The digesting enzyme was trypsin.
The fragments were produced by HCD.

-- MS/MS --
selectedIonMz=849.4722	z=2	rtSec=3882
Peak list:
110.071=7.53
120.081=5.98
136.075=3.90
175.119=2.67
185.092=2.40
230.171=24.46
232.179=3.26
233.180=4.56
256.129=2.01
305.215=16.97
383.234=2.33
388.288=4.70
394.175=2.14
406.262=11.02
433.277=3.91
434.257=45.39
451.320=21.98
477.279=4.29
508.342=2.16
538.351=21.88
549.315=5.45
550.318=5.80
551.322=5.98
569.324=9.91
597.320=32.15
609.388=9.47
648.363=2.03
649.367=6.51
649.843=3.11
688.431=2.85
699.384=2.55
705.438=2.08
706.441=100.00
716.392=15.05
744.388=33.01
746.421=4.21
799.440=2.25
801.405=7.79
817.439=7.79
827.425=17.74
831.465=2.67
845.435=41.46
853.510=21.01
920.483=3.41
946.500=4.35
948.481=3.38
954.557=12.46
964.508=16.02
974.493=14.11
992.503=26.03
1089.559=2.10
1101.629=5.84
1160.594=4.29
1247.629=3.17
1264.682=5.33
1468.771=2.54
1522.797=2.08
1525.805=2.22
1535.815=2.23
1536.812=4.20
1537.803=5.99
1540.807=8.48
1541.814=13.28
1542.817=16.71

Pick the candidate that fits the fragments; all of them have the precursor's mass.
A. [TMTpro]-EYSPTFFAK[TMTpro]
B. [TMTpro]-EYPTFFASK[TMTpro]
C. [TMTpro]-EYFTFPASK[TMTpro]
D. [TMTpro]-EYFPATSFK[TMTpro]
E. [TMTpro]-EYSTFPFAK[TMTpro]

C
Count of matched b and y ions: 7 for A, 11 for B, 17 for C, 9 for D and 7 for E.

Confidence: almost certain
Fragment annotation: immonium F (120.081), immonium Y (136.075), internal PAS (256.129), tag ion (305.215), a1 (406.262), b1 (434.257), y1 (451.320), y2 (538.351), y7²⁺ (551.322), a2 (569.324), b2 (597.320), y3 (609.388), y4-H2O (688.431), y4 (706.441), a3 (716.392), b3 (744.388), a4 (817.439), b4-H2O (827.425), b4 (845.435), y5 (853.510), y6 (954.557), a5 (964.508), b5-H2O (974.493), b5 (992.503), b6 (1089.559), y7 (1101.629), b7 (1160.594), b8 (1247.629), y8 (1264.682)